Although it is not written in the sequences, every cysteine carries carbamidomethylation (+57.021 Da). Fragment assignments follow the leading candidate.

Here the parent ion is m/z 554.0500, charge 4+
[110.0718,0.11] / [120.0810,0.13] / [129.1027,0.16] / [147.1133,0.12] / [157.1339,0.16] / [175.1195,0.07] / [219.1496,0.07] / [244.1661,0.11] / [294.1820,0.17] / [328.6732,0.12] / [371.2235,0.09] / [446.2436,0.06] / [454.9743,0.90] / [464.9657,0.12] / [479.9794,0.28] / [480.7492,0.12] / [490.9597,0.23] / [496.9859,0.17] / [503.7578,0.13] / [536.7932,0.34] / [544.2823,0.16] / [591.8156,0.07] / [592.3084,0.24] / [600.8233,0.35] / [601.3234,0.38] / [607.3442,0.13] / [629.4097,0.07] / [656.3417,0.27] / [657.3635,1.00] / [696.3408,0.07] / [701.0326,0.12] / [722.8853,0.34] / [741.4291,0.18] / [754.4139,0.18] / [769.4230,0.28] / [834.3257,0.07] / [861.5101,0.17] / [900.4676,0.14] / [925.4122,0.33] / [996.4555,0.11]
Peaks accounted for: {"175.1195": "y1 +R", "536.7932": "y8++", "600.8233": "y9++ +Q", "657.3635": "y10++ +L", "722.8853": "y11++ +M", "656.3417": "b5", "328.6732": "b5++", "769.4230": "b6 +I", "900.4676": "b7 +M", "591.8156": "y9-H2O++", "592.3084": "y9-NH3++", "741.4291": "a6", "601.3234": "y9++ isotope"}
Assignment: LEREQIMLQIEQERLER [0.90]
Chemical formula: C93H161N29O31S
Precursor mass error: +3.4 ppm
Explained intensity: 45%
Backbone bonds with an ion: 6 of 16
Observed mass: 2212.171 Da
Residues the ladder does not order: L1-Q5, I10-E16

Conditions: The biological material was derived from Homo sapiens. The proteins underwent trypsin digestion. Precursor fragmentation: HCD.